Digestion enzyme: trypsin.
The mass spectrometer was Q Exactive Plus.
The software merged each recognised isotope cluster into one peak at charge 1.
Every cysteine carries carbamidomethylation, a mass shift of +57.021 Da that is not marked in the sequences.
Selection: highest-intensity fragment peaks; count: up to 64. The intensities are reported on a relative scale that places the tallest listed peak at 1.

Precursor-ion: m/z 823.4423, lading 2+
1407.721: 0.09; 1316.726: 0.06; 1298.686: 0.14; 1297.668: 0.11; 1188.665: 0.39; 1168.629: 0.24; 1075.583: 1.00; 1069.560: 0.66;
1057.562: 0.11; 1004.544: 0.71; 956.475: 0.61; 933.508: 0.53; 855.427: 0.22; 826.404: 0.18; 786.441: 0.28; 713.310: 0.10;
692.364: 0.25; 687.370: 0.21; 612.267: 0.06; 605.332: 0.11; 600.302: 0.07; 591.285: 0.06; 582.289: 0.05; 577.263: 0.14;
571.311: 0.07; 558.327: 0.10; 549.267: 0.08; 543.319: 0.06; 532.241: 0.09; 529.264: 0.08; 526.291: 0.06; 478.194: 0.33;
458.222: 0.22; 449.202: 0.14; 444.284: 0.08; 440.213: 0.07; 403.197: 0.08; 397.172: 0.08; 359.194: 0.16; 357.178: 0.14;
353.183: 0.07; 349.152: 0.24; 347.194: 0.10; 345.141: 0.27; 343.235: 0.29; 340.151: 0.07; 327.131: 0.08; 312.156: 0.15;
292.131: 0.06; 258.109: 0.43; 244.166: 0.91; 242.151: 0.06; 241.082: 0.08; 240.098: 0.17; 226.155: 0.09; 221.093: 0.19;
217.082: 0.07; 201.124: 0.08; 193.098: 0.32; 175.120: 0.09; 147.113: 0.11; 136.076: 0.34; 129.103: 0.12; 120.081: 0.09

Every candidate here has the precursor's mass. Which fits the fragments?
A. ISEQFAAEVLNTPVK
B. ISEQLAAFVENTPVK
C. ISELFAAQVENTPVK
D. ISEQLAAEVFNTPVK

B, which is ISEQLAAFVENTPVK. Ion matches (b and y): 8 for A, 14 for B, 8 for C and 12 for D.

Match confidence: 85%
Not ruled out: ISEQLAAFVENTVPK (10%)
Annotation under the best match: y10 1075.583, y9 1004.544, y8 933.508, y11 1188.665, y3 343.235, y7 786.441, SEQ internal 345.141, b4 458.222, y6 687.370, b3-H2O 312.156, y1-H2O 129.103, y1 147.113, y5 558.327, F immonium 120.081, b2 201.124, SEQ-H2O internal 327.131, y4 444.284, b5 571.311, b4-H2O 440.213, a5 543.319, y12 1316.726